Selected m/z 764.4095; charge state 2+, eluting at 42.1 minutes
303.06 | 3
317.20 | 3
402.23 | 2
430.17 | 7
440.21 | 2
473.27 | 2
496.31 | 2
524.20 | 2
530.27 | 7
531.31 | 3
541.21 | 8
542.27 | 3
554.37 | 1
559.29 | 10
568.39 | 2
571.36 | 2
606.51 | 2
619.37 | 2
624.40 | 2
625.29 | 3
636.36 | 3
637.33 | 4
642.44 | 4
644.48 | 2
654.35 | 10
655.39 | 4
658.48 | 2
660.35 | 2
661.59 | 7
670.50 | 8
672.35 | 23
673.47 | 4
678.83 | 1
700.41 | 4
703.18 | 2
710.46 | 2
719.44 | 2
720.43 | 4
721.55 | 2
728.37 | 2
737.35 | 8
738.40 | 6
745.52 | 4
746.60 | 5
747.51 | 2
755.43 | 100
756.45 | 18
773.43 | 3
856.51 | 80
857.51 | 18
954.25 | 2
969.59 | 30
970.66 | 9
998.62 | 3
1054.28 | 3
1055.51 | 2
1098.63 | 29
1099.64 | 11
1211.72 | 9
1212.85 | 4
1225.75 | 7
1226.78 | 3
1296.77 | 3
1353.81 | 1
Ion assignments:
| m/z | ion |
|---|---|
| 303.06 | y3+ |
| 473.27 | y5+ |
| 530.27 | y6+ |
| 856.51 | y9+ |
| 969.59 | y10+ |
| 1098.63 | y11+ |
| 1211.72 | y12+ |
| 606.51 | y12++ |
| 670.50 | y13++ |
| 317.20 | b3+ |
| 430.17 | b4+ |
| 559.29 | b5+ |
| 672.35 | b6+ |
| 773.43 | b7+ |
| 998.62 | b9+ |
| 1225.75 | b12+ |
| 1296.77 | b13+ |
| 1353.81 | b14+ |
| 737.35 | y8-H2O+ |
| 541.21 | b5-H2O+ |
| 654.35 | b6-H2O+ |
| 402.23 | a4+ |
| 644.48 | a6+ |
| 745.52 | a7+ |
| 673.47 | b6+ isotope |
| 857.51 | y9+ isotope |
| 970.66 | y10+ isotope |
| 1099.64 | y11+ isotope |
| 1212.85 | y12+ isotope |
| 1226.78 | b12+ isotope |
Candidate sequences:
* TSQIEITPQGGIAGR (confidence 99%)
Modifications: none
Formula: C64H110N20O23
Share of listed intensity explained: 60%
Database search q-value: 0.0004
Source protein: Type VII secretion protein EssC, C-terminal domain-containing protein (SAMN02745229_00377, A0A1M5SRS4)
Precursor neutral mass: 1526.804 Da

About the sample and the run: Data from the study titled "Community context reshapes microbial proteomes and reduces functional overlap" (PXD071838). Proteolysis was carried out with trypsin. Peptide fragmentation: CID. MS2 resolution: low (0.5 m/z tolerance).